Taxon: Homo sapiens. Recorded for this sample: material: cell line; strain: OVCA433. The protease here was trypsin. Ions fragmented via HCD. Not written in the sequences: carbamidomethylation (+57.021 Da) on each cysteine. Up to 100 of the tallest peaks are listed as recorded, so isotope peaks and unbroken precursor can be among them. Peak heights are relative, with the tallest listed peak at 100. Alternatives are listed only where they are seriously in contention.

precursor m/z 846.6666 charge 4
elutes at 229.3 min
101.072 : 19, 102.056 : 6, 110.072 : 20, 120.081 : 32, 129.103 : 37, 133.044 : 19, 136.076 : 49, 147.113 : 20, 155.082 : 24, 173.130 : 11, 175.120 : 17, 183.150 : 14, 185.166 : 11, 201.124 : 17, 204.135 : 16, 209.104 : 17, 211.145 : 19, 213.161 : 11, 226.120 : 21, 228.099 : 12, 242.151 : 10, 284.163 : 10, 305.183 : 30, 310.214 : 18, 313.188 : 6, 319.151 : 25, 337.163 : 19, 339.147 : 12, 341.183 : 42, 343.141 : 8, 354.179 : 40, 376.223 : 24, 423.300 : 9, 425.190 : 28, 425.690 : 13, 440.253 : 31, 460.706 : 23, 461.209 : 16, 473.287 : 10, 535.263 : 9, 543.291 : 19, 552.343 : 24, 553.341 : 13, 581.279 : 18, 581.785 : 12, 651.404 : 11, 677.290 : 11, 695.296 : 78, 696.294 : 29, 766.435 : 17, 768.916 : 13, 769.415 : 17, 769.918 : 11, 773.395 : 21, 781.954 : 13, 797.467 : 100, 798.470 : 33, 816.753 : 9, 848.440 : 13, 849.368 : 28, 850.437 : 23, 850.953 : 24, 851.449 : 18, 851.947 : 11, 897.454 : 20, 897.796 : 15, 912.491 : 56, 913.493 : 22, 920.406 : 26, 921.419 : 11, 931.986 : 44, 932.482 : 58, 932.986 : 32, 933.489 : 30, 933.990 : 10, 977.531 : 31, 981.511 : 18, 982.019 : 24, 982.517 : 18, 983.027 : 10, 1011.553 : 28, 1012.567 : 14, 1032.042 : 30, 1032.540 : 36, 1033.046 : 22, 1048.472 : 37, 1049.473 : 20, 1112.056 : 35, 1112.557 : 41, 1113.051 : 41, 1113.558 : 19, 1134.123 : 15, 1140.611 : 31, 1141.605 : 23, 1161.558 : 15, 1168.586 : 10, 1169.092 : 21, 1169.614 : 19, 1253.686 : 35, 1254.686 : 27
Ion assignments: 101.072 is imm(Q) | 110.072 is imm(H) | 120.081 is imm(F) | 129.103 is y1-H2O | 133.044 is imm(C(cam)) | 136.076 is imm(Y) | 147.113 is y1 | 204.135 is y2 | 209.104 is b2 | 226.120 is int. PGA | 305.183 is y3 | 313.188 is int. AQL | 319.151 is b3-H2O | 337.163 is b3 | 339.147 is b6-H2O²⁺ | 354.179 is int. PGAQ | 376.223 is y4 | 425.190 is b8²⁺ | 425.690 is b8²⁺ 13C | 460.706 is b9²⁺ | 461.209 is b9²⁺ 13C | 535.263 is b5 | 581.279 is b11²⁺ | 581.785 is b11²⁺ 13C | 677.290 is b6-H2O | 695.296 is b6 | 696.294 is b6 13C | 768.916 is y14²⁺ | 769.415 is y14²⁺ 13C | 769.918 is y14²⁺ 13C2 | 849.368 is b8 | 850.437 is y15²⁺ | 920.406 is b9 | 931.986 is y16²⁺ | 932.482 is y16²⁺ 13C | 932.986 is y16²⁺ 13C2 | 933.489 is y16²⁺ 13C3 | 981.511 is y17²⁺ | 982.019 is y17²⁺ 13C | 982.517 is y17²⁺ 13C2 | 983.027 is y17²⁺ 13C3 | 1032.042 is y18²⁺ | 1032.540 is y18²⁺ 13C | 1033.046 is y18²⁺ 13C2 | 1048.472 is b10 | 1049.473 is b10 13C | 1112.056 is y19²⁺ | 1112.557 is y19²⁺ 13C | 1113.051 is y19²⁺ 13C2 | 1113.558 is y19²⁺ 13C3 | 1161.558 is b11 | 1168.586 is y20²⁺ | 1169.092 is y20²⁺ 13C
Best hit: HAQPTCPGAQLCTVYYASLNFRDIMLATGK [high]
Modified residues: only the fixed ones | Intensity explained: 58% | Bond coverage: 17 of 29 | Organism: Homo sapiens | Order not fixed by the main ion series: H1-A2, P4-T5, P7-G8, A17-L26